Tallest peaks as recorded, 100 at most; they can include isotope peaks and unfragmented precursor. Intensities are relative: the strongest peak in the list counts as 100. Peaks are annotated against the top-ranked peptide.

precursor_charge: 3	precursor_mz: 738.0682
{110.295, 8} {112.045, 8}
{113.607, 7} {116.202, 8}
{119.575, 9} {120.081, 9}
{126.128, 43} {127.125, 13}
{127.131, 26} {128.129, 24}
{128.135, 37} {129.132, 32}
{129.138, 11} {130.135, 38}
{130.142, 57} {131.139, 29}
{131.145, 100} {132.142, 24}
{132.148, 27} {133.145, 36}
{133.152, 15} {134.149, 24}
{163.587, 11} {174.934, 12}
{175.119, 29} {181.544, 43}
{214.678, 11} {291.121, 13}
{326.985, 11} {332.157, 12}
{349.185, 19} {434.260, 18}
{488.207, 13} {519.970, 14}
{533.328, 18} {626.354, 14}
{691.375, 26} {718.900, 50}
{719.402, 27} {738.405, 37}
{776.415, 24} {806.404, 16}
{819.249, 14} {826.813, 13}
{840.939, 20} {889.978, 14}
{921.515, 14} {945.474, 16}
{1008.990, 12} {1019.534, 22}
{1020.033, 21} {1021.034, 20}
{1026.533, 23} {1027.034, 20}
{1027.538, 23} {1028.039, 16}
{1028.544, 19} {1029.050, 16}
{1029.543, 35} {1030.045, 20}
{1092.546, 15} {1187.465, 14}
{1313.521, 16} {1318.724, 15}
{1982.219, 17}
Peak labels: 175.12 [y1 +R]; 349.19 [y3 +SS]; 691.38 [y6 +TQI]; 806.40 [y7 +D]; 718.90 [y12(2+)]; 889.98 [y16(2+)]; 434.26 [b1 +[TMTpro]-E]; 533.33 [b2 +V]; 776.42 [b5 +AGD]; 332.16 [y3-17]; 945.47 [y8-17]; 1092.55 [y9-17]; 1318.72 [y11-17]; 120.08 [imm(F)]; 126.13 [tag reporter]; 127.13 [tag reporter]; 127.13 [tag reporter]; 128.13 [tag reporter]; 128.14 [tag reporter]; 129.13 [tag reporter]; 129.14 [tag reporter]; 130.14 [tag reporter]; 130.14 [tag reporter]; 131.14 [tag reporter]; 131.15 [tag reporter]; 132.14 [tag reporter]; 132.15 [tag reporter]; 133.15 [tag reporter]; 133.15 [tag reporter]; 134.15 [tag reporter]; 719.40 [y12(2+) isotope]
Peptide call: [TMTpro]-EVAGDTIIFRDTQISSR [highly likely, 90%]
Elemental formula: C89[13C]7H159N25[15N]2O32; Theoretical neutral mass: 2211.1820 Da; Precursor error: +0.3 ppm; Share of listed intensity explained: 60%; Bonds covered: 7 of 16; Species: Mus musculus

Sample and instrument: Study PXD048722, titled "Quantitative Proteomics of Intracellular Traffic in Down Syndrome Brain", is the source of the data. The biological source of the sample is Mus musculus. The study asks whether chronic fluoxetine treatment in young adulthood changes the synaptic proteome of the cerebral cortex in the Ts65Dn Down syndrome mouse model compared with euploid littermates. Male trisomic and euploid mice received fluoxetine or water from 28 to 88 days of age (4 per group), and synaptic fractions were compared by multiplexed quantitative proteomics. The sample: strain: Ts65Dn x B6C3F1 offspring; material: cerebral cortex synaptic fraction; extract: Triton-insoluble synaptic fraction. The protease used was trypsin. Instrument: Orbitrap Fusion.